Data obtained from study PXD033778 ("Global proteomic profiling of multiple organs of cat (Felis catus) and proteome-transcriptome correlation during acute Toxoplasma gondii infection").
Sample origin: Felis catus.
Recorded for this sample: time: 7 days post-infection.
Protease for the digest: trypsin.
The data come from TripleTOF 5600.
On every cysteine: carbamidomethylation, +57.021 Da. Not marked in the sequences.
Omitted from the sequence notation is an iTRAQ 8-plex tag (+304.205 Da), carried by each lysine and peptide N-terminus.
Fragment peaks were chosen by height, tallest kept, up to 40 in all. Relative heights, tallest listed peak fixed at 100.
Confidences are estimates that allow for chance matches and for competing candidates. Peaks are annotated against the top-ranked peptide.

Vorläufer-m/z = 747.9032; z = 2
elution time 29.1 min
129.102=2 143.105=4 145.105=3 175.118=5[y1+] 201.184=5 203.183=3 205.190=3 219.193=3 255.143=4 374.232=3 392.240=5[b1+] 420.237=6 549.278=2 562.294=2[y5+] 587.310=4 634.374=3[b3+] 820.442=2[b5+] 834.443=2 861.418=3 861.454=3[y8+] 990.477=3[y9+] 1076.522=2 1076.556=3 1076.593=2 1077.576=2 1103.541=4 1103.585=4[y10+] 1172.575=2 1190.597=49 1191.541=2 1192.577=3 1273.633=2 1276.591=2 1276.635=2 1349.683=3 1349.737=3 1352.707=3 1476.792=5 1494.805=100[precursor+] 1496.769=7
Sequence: SLEDALSQTAR [very likely]
Mods: only the fixed ones; Theoretical neutral mass: 1493.7992 Da; Precursor error: -4.9 ppm; Bonds covered: 6 of 10; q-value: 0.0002; Organism: Felis catus; Measured neutral mass: 1493.792 Da; Residues whose order the peaks leave open: D4-A5, S7-A10